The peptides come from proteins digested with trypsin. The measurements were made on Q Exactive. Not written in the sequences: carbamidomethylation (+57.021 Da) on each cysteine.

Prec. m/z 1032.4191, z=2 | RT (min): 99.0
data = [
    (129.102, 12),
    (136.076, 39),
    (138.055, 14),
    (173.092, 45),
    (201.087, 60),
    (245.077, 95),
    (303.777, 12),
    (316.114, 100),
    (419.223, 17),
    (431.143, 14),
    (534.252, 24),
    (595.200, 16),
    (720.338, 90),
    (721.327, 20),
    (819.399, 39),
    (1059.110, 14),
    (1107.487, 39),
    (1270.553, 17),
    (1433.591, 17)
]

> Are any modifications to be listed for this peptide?
No modifications to list.

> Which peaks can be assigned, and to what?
[(419.223, "y4"), (534.252, "y5"), (720.338, "y6"), (819.399, "y7"), (1107.487, "y9"), (1270.553, "y10"), (201.087, "b2"), (316.114, "b3"), (129.102, "y1-H2O"), (173.092, "a2"), (245.077, "int. ED"), (431.143, "int. DEAD"), (136.076, "imm. Y")]

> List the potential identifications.
AEDEADYYCQVWDNSAK (near certain)

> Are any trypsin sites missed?
None.

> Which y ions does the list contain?
y4, y5, y6, y7, y9 and y10.

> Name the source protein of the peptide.
Ig-like domain-containing protein (A0A8C0NTD1), residues 102 to 118; the same sequence is also encoded elsewhere (other genes: 2).

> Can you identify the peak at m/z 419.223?
m/z 419.223 = y4; the last 4 residues (NSAK), charge 1+.